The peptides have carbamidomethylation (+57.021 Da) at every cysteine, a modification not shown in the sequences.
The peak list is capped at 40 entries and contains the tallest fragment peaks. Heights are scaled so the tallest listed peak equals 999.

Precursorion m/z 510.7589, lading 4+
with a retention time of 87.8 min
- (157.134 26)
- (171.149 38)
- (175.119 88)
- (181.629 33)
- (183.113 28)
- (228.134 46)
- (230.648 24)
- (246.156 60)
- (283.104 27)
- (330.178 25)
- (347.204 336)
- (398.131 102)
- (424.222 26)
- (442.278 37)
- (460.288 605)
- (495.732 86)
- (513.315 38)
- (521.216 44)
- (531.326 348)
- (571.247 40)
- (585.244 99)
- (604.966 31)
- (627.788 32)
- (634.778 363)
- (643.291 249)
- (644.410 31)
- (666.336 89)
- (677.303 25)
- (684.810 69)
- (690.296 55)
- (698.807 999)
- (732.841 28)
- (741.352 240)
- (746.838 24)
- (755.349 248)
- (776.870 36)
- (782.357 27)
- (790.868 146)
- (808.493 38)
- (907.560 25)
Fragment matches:
175.119,y1
228.134,b2
230.648,y4²⁺
246.156,y2
330.178,y3-NH3
347.204,y3
442.278,y4-H2O
460.288,y4
513.315,y5-H2O
531.326,y5
644.410,y6
Candidate peptides:
1. LNPQTGLIDYDQLALTAR with a calcium ion in place of two protons (+37.947 Da) (unlocalised): 40%
2. something else: 60%
Measured neutral mass: 2039.006 Da

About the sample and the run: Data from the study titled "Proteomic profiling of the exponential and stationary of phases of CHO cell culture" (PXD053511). Organism: Cricetulus griseus. Conditions of this sample: strain: CHO-K1GS (non-antibody producing); material: cell pellet; medium: CD FortiCHO with 4 mM L-glutamine; treatment: cycloheximide before harvest; dose: 100 µg/ml for 5 min; time: 96 h (exponential phase). Digestion enzyme: trypsin. The measurements used Orbitrap Eclipse as the mass spectrometer and HCD for fragmentation.